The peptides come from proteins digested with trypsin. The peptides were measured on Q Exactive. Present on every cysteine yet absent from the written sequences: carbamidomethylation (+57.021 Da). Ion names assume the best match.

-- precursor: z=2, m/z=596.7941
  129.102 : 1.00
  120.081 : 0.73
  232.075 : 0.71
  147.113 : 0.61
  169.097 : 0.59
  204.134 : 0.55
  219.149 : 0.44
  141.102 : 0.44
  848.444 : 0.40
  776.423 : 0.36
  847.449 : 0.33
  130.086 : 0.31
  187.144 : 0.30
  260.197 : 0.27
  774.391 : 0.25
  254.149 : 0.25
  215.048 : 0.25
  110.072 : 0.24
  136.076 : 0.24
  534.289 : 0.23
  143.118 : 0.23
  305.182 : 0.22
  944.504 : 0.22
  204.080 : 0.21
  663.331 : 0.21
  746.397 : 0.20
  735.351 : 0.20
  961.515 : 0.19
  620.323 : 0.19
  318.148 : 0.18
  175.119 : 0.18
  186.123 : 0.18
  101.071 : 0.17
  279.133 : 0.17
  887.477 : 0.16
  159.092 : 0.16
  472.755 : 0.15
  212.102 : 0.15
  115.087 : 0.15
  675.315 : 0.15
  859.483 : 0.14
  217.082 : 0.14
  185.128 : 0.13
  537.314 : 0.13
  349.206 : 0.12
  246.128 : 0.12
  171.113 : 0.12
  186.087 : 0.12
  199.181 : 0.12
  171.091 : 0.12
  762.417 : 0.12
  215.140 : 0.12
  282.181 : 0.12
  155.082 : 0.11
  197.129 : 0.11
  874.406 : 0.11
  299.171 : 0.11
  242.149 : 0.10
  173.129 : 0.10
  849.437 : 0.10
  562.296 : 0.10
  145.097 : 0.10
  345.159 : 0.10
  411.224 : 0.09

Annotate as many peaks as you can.
y1-H2O+ at 129.102; b2+ at 232.075; y1+ at 147.113; y8+ at 848.444; y1-NH3+ at 130.086; y2+ at 260.197; a2+ at 204.080; y7+ at 735.351; y9+ at 961.515; y6+ at 620.323; y9-NH3++ at 472.755; b3+ at 345.159

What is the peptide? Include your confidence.
ACIIDSTGDIK - secure